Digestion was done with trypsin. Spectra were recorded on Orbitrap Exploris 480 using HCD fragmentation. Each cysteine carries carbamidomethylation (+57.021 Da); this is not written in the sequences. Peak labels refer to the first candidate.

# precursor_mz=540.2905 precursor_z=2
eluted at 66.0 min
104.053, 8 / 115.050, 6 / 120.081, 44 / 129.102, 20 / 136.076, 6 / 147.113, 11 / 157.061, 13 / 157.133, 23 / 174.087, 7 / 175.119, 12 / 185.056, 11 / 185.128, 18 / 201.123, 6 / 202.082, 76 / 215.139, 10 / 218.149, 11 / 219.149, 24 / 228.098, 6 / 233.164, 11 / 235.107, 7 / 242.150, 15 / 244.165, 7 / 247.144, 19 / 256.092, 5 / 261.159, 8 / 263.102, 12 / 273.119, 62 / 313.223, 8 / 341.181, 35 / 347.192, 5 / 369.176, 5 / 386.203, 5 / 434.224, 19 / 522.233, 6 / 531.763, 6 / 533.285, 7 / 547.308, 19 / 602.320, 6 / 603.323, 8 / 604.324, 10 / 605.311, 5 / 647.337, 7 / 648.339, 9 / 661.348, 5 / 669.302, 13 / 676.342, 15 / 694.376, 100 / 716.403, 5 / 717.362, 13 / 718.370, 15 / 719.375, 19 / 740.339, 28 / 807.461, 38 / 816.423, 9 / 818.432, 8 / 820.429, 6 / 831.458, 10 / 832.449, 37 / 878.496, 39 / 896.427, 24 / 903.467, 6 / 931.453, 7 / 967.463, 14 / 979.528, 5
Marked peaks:
120.081,immonium F
129.102,y(1)-H2O
147.113,y(1)
174.087,a(2)
185.056,b(2)-NH3
201.123,y(2)-NH3
202.082,b(2)
218.149,y(2)
233.164,internal IF-CO
256.092,b(3)-NH3
261.159,internal IF
273.119,b(3)
347.192,y(3)
369.176,b(4)-NH3
386.203,b(4)
434.224,y(4)
547.308,y(5)
694.376,y(6)
807.461,y(7)
878.496,y(8)
Leading candidate: SNAIFLSEAK
How sure: 99%
Chemical formula: C48H78N12O16 | Calculated mass: 1078.5659 Da | Intensity explained: 49% | Observed mass: 1078.566 Da
Further peaks fit a co-eluting peptide: IAGVAFEM[+15.9949]AR [z=2] - y(1) 175.119, b(2) 185.128, b(3) 242.150, y(4) 522.233, y(5) 669.302, y(6) 740.339, y(8) 896.427, y(9) 967.463